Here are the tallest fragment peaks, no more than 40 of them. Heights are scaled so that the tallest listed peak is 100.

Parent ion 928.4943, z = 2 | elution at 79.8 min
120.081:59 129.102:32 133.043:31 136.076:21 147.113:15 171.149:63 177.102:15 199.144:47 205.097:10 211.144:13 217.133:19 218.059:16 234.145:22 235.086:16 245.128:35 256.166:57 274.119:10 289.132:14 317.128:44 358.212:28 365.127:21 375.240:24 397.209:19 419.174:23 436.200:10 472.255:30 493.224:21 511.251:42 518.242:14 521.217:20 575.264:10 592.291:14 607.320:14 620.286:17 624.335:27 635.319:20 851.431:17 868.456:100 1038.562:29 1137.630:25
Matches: {"VVGFC[Carbamidomethyl]GVVGLPFLNYSK": "confident, 99%"}
Elemental formula: C88H134N20O22S; Calculated mass: 1854.9702 Da; Precursor mass error: +2.1 ppm; Backbone bonds with an ion: 11 of 16; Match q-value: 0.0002; From protein: Adenine phosphoribosyltransferase (apt, Q73M27); Position in protein: 156-172; Protein's organism: Treponema denticola; Observed mass: 1854.974 Da
Ions assigned:
120.081 59 immonium F
129.102 32 y1-H2O
133.043 31 immonium C(cam)
136.076 21 immonium Y
147.113 15 y1
171.149 63 a2
177.102 15 internal-GF-CO
199.144 47 b2
205.097 10 internal-GF
211.144 13 internal-LP
217.133 19 internal-PF-CO
218.059 16 internal-C[Carbamidomethyl]G
234.145 22 y2
235.086 16 ?
245.128 35 internal-PF
256.166 57 b3
274.119 10 ?
289.132 14 ?
317.128 44 internal-C[Carbamidomethyl]GV
358.212 28 internal-LPF
365.127 21 internal-GFC[Carbamidomethyl]
375.240 24 ?
397.209 19 y3
419.174 23 ?
436.200 10 ?
472.255 30 internal-PFLN
493.224 21 ?
511.251 42 y4
518.242 14 ?
521.217 20 ?
575.264 10 ?
592.291 14 a6
607.320 14 ?
620.286 17 b6
624.335 27 y5
635.319 20 internal-PFLNY
851.431 17 y7-NH3
868.456 100 y7
1038.562 29 y9
1137.630 25 y10

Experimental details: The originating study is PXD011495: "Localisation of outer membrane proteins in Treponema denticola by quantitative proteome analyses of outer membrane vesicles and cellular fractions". Origin (species): Treponema denticola ATCC 35405. Sample details: strain: ATCC 35405. Proteins were subjected to digestion with trypsin. The mass spectrometer was Q Exactive.